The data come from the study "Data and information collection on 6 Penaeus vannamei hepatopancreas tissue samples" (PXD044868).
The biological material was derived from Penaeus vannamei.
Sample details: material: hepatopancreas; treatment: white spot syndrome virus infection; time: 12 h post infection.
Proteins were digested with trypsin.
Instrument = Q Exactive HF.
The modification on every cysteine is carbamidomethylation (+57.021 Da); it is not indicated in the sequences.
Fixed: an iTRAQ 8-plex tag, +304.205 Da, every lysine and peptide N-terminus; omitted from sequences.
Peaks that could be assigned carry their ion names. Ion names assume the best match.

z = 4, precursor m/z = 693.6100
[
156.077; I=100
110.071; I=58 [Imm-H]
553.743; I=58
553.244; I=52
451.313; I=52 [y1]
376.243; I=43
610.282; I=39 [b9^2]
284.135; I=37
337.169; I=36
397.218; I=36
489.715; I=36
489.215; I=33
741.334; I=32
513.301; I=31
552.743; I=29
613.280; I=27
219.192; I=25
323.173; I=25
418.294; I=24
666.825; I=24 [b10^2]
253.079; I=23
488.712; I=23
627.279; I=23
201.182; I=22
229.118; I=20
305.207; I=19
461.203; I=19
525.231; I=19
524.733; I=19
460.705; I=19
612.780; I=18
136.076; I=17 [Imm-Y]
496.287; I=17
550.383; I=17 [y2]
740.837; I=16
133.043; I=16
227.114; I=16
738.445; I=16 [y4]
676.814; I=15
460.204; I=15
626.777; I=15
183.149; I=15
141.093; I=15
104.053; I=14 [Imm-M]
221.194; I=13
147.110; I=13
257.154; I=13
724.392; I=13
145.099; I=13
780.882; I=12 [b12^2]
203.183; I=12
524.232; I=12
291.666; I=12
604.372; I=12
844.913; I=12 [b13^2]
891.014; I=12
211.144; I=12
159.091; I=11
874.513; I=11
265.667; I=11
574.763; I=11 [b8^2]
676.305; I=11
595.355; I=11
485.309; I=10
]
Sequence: DEGGAHYNAIIDQMTLGMVK (prob. 0.85)
Mods: only the fixed ones
Intensity explained: 19%
Backbone bonds with an ion: 8 of 19
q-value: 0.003
Termini: one end was not made by the enzyme